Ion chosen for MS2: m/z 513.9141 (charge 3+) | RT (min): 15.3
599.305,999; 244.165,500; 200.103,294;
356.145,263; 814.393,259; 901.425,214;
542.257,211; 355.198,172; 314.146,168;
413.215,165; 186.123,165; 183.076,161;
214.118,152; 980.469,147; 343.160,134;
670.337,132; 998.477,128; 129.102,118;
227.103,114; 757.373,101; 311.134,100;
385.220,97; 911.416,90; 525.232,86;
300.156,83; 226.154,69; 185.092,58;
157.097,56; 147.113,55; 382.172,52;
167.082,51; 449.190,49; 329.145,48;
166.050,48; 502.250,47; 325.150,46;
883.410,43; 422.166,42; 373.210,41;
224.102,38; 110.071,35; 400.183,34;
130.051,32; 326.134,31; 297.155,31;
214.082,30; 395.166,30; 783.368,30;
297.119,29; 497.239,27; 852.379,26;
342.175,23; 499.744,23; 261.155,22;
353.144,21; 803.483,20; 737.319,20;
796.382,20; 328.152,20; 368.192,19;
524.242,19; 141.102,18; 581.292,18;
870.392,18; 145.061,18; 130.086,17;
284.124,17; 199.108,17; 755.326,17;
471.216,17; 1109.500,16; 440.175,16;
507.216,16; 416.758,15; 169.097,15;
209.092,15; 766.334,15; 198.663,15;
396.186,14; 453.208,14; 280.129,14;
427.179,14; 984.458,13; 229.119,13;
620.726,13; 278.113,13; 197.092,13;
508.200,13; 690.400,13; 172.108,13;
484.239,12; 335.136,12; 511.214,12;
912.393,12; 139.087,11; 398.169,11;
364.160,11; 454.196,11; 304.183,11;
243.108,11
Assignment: AQNVEPSGSAPEEPK
Match confidence: very strong, 99%
PTMs: none
Error: -0.5 ppm
Share of listed intensity explained: 85%
Bonds covered: 13 of 14
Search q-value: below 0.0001
Source protein: Mucin-7 protein (SMACR_00497, A0A8S9A2Q8)
Protein positions: 131-145
Observed mass: 1538.720 Da
Order taken from the database: A1-Q2
Assignments:
  129.10 y1-H2O
  130.09 y1-NH3
  141.10 internal AP-CO
  145.06 internal SG
  147.11 y1
  157.10 internal PS-CO
  167.08 internal PS-H2O
  169.10 internal AP
  172.11 a2
  183.08 b2-NH3
  185.09 internal PS
  186.12 internal NV-CO
  199.11 internal EP-CO
  200.10 b2
  209.09 internal EP-H2O
  214.12 internal NV
  226.15 y2-H2O
  227.10 internal EP
  229.12 internal VE
  243.11 internal QN
  244.17 y2
  297.12 b3-NH3
  300.16 y5++
  314.15 b3
  325.15 internal NVE-H2O
  329.15 internal PSGS
  342.18 internal QNV
  343.16 internal NVE
  355.20 y3-H2O
  356.15 internal PEE
  373.21 y3
  385.22 a4
  396.19 b4-NH3
  400.18 internal PSGSA
  413.22 b4
  427.18 internal APEE
  471.22 internal QNVE
  484.24 y4-H2O
  497.24 internal PSGSAP
  499.74 y10++
  502.25 y4
  524.24 b5-H2O
  525.23 b5-NH3
  542.26 b5
  581.29 y5-H2O
  599.31 y5
  670.34 y6
  757.37 y7
  766.33 b8-NH3
  783.37 b8
  796.38 y8-H2O
  814.39 y8
  852.38 b9-H2O
  870.39 b9
  883.41 y9-H2O
  901.43 y9
  980.47 y10-H2O
  998.48 y10
  1109.50 y11-H2O

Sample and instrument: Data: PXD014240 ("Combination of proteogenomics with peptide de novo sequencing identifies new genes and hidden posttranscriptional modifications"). The sample is from Sordaria macrospora. Sample details: strain: R19027 (wild type); genotype: wild type; genome: PRJNA391581; material: mycelium; time: 7 days; medium: BMM liquid medium; method: trypsin digestion, pH 8. Peptides were generated by digestion with trypsin.